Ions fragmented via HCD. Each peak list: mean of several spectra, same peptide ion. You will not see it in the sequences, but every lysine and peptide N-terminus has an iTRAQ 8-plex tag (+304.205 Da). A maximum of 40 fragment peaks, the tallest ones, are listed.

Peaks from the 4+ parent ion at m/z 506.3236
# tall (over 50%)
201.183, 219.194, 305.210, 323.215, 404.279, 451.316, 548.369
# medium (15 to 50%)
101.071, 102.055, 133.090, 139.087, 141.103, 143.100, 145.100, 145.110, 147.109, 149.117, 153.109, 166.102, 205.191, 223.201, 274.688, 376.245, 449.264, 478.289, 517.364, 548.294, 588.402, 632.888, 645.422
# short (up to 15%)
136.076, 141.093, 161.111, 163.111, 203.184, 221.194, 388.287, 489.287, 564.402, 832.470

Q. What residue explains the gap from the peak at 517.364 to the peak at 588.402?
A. Spacing 71.038 -> alanine (A), residue mass 71.037.

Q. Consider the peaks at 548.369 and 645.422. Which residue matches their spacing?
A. The separation is 97.053, consistent with proline (P) at residue mass 97.053.

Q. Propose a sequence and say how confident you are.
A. VIAEDKLPPK [secure]

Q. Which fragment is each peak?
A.
451.32  y1+ +K
548.37  y2+ +P
274.69  y2++
645.42  y3+ +P
323.22  y3++
404.28  b1+ +V
517.36  b2+ +I
588.40  b3+ +A
832.47  b5+ +ED
632.89  b6++ +K
102.06  E immonium
305.21  cleaved tag